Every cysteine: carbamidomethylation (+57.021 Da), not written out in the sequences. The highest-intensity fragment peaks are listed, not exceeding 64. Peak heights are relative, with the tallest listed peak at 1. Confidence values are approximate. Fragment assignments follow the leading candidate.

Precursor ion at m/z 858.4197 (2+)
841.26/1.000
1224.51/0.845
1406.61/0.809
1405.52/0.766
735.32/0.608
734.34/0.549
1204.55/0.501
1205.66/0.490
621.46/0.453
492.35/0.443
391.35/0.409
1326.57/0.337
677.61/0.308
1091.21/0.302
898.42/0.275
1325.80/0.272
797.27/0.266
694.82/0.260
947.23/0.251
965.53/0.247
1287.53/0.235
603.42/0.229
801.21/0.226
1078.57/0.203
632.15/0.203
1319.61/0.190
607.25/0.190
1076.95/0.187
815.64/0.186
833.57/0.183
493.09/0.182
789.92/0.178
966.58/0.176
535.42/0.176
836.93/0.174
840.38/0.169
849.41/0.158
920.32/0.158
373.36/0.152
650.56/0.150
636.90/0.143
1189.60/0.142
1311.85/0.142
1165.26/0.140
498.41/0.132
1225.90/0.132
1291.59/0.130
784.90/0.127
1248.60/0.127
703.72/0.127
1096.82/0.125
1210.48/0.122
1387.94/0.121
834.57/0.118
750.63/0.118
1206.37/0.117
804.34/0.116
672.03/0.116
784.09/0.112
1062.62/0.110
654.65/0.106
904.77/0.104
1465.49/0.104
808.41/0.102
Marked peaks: 391.35: y3 +PFK, 492.35: y4 +T, 621.46: y5 +E, 734.34: y6 +L, 833.57: y7 +V, 1204.55: y10 +NQE, 1405.52: y12 +SN, 784.90: y13^2 +Y, 1224.51: b10, 1325.80: b11 +T, 1078.57: b9-17, 849.41: parent-18^2, 834.57: y7 M+1, 1406.61: y12 M+1
Ranking: {"FYSNNQEVLETPFK": "99%"}
PTMs: none
Elemental formula: C79H114N18O25
Calculated monoisotopic mass: 1714.8203 Da
Cleavages seen: 8 of 13
Protein match: Histidine--tRNA ligase (hisS, A0A1F2PK89)
Organism: Acetobacterium wieringae
Measured neutral mass: 1714.825 Da
Residues whose order the peaks leave open: S3-N4, N5-E7, P12-K14

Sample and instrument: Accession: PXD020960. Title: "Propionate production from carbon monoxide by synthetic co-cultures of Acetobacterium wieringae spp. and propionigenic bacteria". Organisms in this study: Acetobacterium wieringae and Anaerotignum neopropionicum DSM 3847. Experimental condition: strain: Acetobacterium wieringae strain JM + Anaerotignum neopropionicum DSM 3847; material: cell pellet; treatment: carbon monoxide with 20 mM acetate; medium: basal medium with 1 mM formate, 0.1 g/L yeast extract, 20 mM acetate, CO/N2/CO2 (50:30:20) headspace; time: day 4; extract: SDS lysate, in-gel trypsin digest; fraction: gel slice 1. Protease for the digest: trypsin. Instrument used: LTQ Orbitrap. Fragmentation used: CID. Fragment tolerance: 0.5 m/z.